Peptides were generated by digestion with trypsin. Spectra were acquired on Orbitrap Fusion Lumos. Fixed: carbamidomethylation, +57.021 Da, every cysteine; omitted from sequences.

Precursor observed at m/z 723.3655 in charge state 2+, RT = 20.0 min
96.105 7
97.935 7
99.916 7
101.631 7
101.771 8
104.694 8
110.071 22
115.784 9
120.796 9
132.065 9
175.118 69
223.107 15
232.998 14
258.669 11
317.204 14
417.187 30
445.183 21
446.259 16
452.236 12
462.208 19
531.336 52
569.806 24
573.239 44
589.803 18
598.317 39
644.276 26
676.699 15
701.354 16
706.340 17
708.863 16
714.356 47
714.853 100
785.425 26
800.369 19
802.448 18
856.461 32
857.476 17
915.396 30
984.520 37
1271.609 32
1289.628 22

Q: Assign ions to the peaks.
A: y1 +R at 175.118; y4 +TVR at 531.336; y7 +GVD at 802.448; y10^2+ +HQA at 569.806; y11^2+ +G at 598.317; b4 at 445.183; b5 +Q at 573.239; b6 +A at 644.276; b8 +GV at 800.369; b9 +D at 915.396; b12 +TVR at 1271.609; y7-NH3 at 785.425; y8-NH3 at 856.461; y9-NH3 at 984.520; y11-NH3^2+ at 589.803; a2 at 223.107; a4 at 417.187; parent-H2O^2+ at 714.356; parent-NH3^2+ at 714.853; immonium H at 110.071

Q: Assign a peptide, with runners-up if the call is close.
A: SYGHQAGVDTVRR
Assignment confidence: 0.99
Close rivals: none found

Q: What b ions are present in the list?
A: b4, b5, b6, b8, b9 and b12.

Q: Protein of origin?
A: Isoprenyl transferase (CLI71_04430, A0A2A6EGG3), residues 33 to 45 (shared; other genes: 11).

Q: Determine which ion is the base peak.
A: m/z 714.853 corresponds to parent-NH3^2+, i.e. the whole peptide after loss of ammonia.